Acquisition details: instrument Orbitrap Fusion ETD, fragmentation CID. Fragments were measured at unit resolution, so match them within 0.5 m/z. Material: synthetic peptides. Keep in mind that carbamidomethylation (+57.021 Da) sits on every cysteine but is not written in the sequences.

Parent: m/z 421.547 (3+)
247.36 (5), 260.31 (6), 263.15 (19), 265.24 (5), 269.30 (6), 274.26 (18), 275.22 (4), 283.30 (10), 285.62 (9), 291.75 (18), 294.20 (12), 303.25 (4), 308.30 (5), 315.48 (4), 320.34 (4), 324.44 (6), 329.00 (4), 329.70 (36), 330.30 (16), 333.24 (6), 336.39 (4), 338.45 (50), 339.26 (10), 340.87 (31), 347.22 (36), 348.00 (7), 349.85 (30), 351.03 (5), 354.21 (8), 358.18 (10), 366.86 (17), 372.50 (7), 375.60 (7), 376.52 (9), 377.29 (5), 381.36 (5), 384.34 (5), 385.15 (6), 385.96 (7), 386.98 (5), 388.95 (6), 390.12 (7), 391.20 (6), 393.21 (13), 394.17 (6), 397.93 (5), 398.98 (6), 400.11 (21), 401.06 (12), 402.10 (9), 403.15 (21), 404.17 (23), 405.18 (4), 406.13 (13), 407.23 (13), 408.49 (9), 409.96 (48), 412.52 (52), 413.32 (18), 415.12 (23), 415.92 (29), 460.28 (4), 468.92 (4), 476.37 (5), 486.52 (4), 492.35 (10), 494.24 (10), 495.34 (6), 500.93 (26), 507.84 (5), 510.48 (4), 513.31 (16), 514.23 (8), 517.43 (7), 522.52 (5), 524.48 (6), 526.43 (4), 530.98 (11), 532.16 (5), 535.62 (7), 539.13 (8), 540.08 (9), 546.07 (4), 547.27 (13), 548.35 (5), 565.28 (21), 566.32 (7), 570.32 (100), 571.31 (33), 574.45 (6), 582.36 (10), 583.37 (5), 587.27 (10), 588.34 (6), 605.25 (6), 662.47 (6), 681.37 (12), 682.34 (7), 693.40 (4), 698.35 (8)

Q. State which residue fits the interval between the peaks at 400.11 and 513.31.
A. The two peaks differ by 113.20; this matches leucine or isoleucine (L/I), residue mass 113.08.

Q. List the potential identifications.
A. SPHATAQGLHPF (very strong)

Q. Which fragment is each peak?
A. 570.32: y5+ | 347.22: b7++ | 571.31: y5+ M+1 | 349.85: y6++ | 500.93: b10++ | 400.11: y3+ | 565.28: b6+ | 263.15: y2+ | 366.86: b8-H2O++ or b11+++ | 513.31: y4+ | 393.21: b4+ | 547.27: b6-H2O+ | 294.20: a3+ | 283.30: b6++ | 494.24: b5+ | 698.35: y6+ | 566.32: b6+ M+1 | 548.35: b6-H2O+ M+1 | 693.40: b7+

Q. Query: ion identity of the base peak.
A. The ion observed at m/z 570.32 is y5+. It represents the last 5 residues (GLHPF), charge 1+.

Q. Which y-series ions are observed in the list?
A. y2, y3, y4, y5 and y6.

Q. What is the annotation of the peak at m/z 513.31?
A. m/z 513.31 corresponds to y4+, i.e. the last 4 residues (LHPF), charge 1+.

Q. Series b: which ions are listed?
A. b4, b5, b6, b7 and b10.